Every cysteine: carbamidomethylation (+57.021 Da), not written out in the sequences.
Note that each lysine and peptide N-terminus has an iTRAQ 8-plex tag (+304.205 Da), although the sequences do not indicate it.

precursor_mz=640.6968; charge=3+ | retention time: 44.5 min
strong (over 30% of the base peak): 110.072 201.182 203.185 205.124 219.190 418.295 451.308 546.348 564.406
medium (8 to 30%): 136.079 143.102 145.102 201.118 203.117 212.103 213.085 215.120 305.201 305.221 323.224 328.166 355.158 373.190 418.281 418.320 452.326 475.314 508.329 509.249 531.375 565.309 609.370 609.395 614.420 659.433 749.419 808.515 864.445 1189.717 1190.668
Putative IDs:
#1 LGALQGDPDALNLYR: secure
Modifications: only the fixed ones; Molecular formula: C78[13C]7H138N23[15N]O26; Theoretical neutral mass: 1919.0419 Da; Mass error: +13.9 ppm; Share of listed intensity explained: 17%; Bond coverage: 7 of 14; Taxon: Rattus norvegicus; Residues whose order the peaks leave open: Q5-P8, A10-L11, N12-R15
Annotated peaks: 546.348 [b3]; 418.295 [b1]; 475.314 [b2]; 749.419 [y6]; 565.309 [y4]; 864.445 [y7]; 659.433 [b4]

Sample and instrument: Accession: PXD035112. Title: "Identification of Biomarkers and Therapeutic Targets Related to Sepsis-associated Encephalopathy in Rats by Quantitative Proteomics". The sample derives from Rattus norvegicus. Experimental condition: strain: Sprague-Dawley; material: whole brain tissue; time: 24 h after surgery; mixed groups: cecal ligation and puncture sepsis and sham surgery. The peptides come from proteins digested with trypsin. Which instrument? TripleTOF 5600.